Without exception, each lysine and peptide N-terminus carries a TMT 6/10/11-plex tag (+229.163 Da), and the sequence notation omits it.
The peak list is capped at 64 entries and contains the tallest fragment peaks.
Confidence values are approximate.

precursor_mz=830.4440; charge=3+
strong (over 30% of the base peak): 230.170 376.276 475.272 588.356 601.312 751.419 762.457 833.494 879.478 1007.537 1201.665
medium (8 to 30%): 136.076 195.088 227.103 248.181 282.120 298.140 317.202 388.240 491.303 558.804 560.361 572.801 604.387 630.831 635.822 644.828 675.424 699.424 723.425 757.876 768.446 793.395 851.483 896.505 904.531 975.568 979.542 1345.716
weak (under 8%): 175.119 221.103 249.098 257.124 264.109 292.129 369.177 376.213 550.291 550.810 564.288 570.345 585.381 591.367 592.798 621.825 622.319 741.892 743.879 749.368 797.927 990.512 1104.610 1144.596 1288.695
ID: SASLYQQHGSPEAAASALDK (confident, 99%)
Chemical formula: C102[13C]8H175N27[15N]2O36
Theoretical neutral mass: 2488.2964 Da
Mass error: +5.5 ppm
Intensity explained: 87%
Cleavages seen: 19 of 19
Organism: Drosophila melanogaster
Fragment ions: 136.08 is imm(Y) | 195.09 is int HG | 227.10 is int PE | 230.17 is whole tag | 257.12 is int QQ | 264.11 is int HGS-H2O | 282.12 is int HGS | 292.13 is int YQ | 298.14 is int PEA | 317.20 is b1 | 369.18 is int PEAA | 376.28 is y1 | 388.24 is b2 | 475.27 is b3 | 491.30 is y2 | 560.36 is a4 | 564.29 is b8-NH3²⁺ | 570.35 is b4-H2O | 572.80 is b8²⁺ | 588.36 is b4 | 592.80 is b9-NH3²⁺ | 601.31 is b9²⁺ | 604.39 is y3 | 635.82 is b10-H2O²⁺ | 644.83 is b10²⁺ | 675.42 is y4 | 723.43 is a5 | 741.89 is y13²⁺ | 749.37 is b12-NH3²⁺ | 751.42 is b5 | 757.88 is b12²⁺ | 762.46 is y5 | 793.40 is b13²⁺ | 833.49 is y6 | 851.48 is a6 | 879.48 is b6 | 904.53 is y7 | 975.57 is y8 | 979.54 is a7 | 990.51 is b7-NH3 | 1007.54 is b7 | 1104.61 is y9 | 1144.60 is b8 | 1201.67 is y10 | 1288.70 is y11 | 1345.72 is y12

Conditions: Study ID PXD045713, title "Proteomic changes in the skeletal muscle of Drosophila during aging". The material is from Drosophila melanogaster. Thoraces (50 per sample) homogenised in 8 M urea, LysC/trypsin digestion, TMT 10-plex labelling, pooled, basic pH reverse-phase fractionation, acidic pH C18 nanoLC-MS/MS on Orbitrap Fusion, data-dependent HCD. Sample details: run type: fraction series; strain: w1118; material: thorax (skeletal muscle), male; mixed conditions: age 1 week and 8 weeks; fraction: 15. Digestion enzyme: trypsin. MS2 spectra: HCD, acquired on Orbitrap Fusion.